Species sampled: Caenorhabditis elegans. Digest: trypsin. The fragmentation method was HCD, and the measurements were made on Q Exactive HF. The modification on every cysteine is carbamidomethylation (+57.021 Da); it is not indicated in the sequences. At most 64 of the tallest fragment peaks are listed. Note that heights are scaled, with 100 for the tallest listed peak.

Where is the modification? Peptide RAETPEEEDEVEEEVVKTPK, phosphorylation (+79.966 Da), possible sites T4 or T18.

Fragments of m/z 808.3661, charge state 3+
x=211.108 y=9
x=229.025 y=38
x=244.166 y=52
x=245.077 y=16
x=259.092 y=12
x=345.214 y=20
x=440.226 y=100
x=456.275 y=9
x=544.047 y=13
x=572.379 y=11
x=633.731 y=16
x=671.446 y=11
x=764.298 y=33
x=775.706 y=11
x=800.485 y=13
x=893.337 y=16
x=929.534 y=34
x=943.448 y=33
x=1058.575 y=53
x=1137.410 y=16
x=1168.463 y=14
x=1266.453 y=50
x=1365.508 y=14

T4 bears the modification, and the peptide is RAET(ph)PEEEDEVEEEVVKTPK. Localization to T4 is in line with y8 at 929.534, y9 at 1058.575 and b10 at 1266.453; localization to T18 is not.

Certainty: secure, 99%
Fragment assignments: b4-H3PO4 at 440.226, y9 at 1058.575, y2 at 244.166, b10 at 1266.453, y8 at 929.534, b6 at 764.298, y16 2+ at 943.448, y3 at 345.214, b9 at 1137.410, b7 at 893.337, internal-ED at 245.077, b10 2+ at 633.731, b11 at 1365.508, y7 at 800.485, internal-EE at 259.092, y6 at 671.446, y5 at 572.379, p-H3PO4 3+ at 775.706